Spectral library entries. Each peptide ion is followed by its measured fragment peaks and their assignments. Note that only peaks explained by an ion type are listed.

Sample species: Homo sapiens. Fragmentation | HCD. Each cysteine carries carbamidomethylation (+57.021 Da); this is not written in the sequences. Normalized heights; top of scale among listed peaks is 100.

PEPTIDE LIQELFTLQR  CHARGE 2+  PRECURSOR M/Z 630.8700
120.081 15 immonium F
175.119 14 y1
199.181 62 a2
227.175 18 b2
230.114 4 int(QE-CO)
240.097 4 int(QE-H2O)
242.150 7 int(IQ)
258.109 24 int(QE)
286.152 5 y2-NH3
303.179 7 y2
332.693 4 y5^2
355.234 16 b3
371.192 16 int(IQE)
416.261 16 y3
484.277 8 b4
508.781 53 y8-H2O^2
517.311 53 y4
664.377 83 y5
777.462 59 y6
888.496 6 y7-H2O
906.507 71 y7
1016.547 6 y8-H2O
1017.537 23 y8-NH3
1034.561 100 y8
P(correct): 0.99